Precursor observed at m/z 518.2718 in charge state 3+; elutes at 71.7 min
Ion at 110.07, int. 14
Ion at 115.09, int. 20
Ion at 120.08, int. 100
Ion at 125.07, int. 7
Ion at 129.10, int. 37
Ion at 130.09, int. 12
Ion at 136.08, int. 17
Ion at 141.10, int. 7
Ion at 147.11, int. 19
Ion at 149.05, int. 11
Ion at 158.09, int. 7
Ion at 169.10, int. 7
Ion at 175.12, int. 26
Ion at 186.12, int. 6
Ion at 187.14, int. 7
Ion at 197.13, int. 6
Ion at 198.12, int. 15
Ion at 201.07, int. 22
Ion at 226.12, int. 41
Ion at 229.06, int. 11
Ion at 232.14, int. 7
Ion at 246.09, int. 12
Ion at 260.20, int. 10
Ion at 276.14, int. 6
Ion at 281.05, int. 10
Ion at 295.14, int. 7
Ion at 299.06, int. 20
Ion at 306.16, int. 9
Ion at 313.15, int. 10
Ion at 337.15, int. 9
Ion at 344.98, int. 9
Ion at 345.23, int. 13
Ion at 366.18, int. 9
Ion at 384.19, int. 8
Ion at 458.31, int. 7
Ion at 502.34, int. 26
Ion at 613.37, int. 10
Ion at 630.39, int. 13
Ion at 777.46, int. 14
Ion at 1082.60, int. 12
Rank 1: MNPQSAFFQGK(cam)LK - 0.75; or anything else - 0.25
Precursor neutral mass: 1551.794 Da
Annotated peaks:
Ion at 110.07, int. 14 = unassigned
Ion at 115.09, int. 20 = unassigned
Ion at 120.08, int. 100 = F immonium
Ion at 125.07, int. 7 = unassigned
Ion at 129.10, int. 37 = y1-H2O
Ion at 130.09, int. 12 = y1-NH3
Ion at 136.08, int. 17 = unassigned
Ion at 141.10, int. 7 = unassigned
Ion at 147.11, int. 19 = y1
Ion at 149.05, int. 11 = unassigned
Ion at 158.09, int. 7 = unassigned
Ion at 169.10, int. 7 = unassigned
Ion at 175.12, int. 26 = unassigned
Ion at 186.12, int. 6 = unassigned
Ion at 187.14, int. 7 = unassigned
Ion at 197.13, int. 6 = unassigned
Ion at 198.12, int. 15 = unassigned
Ion at 201.07, int. 22 = unassigned
Ion at 226.12, int. 41 = unassigned
Ion at 229.06, int. 11 = b2-NH3
Ion at 232.14, int. 7 = unassigned
Ion at 246.09, int. 12 = b2
Ion at 260.20, int. 10 = y2
Ion at 276.14, int. 6 = unassigned
Ion at 281.05, int. 10 = unassigned
Ion at 295.14, int. 7 = int PQS-H2O
Ion at 299.06, int. 20 = unassigned
Ion at 306.16, int. 9 = unassigned
Ion at 313.15, int. 10 = int PQS
Ion at 337.15, int. 9 = unassigned
Ion at 344.98, int. 9 = unassigned
Ion at 345.23, int. 13 = unassigned
Ion at 366.18, int. 9 = unassigned
Ion at 384.19, int. 8 = int PQSA
Ion at 458.31, int. 7 = unassigned
Ion at 502.34, int. 26 = y4
Ion at 613.37, int. 10 = y5-NH3
Ion at 630.39, int. 13 = y5
Ion at 777.46, int. 14 = y6
Ion at 1082.60, int. 12 = y9

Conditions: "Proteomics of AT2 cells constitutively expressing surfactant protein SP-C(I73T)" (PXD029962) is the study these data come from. In terms of species, the sample is from Mus musculus. The sample: strain: C57BL/6J; material: isolated lung alveolar type 2 cells; genotype: wild type (WT/CreERT). Digestion was done with trypsin. Instrument: Q Exactive HF (fragmentation by HCD).